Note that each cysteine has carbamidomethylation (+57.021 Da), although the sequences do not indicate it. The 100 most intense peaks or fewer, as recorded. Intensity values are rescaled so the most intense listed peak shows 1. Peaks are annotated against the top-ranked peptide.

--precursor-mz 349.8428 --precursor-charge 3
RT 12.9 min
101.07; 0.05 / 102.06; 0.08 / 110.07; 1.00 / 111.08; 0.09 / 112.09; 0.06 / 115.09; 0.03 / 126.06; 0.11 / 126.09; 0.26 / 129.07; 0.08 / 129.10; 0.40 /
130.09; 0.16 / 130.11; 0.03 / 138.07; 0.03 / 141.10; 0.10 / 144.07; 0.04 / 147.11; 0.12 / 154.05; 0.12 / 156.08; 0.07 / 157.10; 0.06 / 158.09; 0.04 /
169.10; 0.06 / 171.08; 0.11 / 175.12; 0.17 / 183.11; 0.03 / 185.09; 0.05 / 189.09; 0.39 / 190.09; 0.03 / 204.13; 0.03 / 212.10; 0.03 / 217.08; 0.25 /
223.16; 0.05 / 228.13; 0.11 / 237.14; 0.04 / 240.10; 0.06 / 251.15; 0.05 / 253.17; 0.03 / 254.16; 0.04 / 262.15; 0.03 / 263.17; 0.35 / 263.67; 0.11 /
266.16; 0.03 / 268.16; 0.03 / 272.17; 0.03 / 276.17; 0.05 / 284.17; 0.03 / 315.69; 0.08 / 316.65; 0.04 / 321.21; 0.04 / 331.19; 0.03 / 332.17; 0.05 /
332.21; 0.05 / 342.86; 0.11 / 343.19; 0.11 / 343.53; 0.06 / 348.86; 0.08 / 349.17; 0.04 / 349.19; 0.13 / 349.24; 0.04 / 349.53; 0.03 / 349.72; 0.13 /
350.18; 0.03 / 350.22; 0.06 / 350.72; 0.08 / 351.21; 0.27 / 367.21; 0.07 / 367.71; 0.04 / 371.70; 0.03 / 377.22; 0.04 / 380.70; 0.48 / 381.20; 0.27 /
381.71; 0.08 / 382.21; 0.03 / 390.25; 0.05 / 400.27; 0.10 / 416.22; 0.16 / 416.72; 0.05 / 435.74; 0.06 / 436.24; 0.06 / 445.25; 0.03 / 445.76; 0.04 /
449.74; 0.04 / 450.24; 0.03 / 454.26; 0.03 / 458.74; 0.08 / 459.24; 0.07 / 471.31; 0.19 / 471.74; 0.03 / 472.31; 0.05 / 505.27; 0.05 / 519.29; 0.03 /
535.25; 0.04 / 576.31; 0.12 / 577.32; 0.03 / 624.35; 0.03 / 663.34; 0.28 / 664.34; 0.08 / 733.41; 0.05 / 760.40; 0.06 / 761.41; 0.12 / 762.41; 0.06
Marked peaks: immonium E 102.06 | immonium R-NH3 112.09 | y1-H2O 129.10 | y1-NH3 130.09 | y1-H2O 13C 130.11 | y1 147.11 | a2 189.09 | a2 13C 190.09 | b2 217.08 | y6^2 332.17 | y7-H2O^2 371.70 | y7^2 380.70 | y7^2 13C 381.20 | y7^2 13C2 381.71 | y8^2 416.22 | y8^2 13C 416.72 | y9-H2O^2 471.74 | y4 519.29 | y5 576.31 | y5 13C 577.32 | y6 663.34 | y6 13C 664.34 | y7 760.40
Peptide matches: {"SEAPSGESRK": "confident"}
Modified residues: none
Formula: C41H70N14O18
Mass error: +7.0 ppm
Bonds covered: 6 of 9
Precursor neutral mass: 1046.507 Da

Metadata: Organism: Homo sapiens. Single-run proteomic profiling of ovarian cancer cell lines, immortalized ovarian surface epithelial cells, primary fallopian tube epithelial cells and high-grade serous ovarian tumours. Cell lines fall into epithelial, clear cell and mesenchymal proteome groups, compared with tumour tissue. Proteolytic enzyme: trypsin. Ion dissociation was performed by HCD.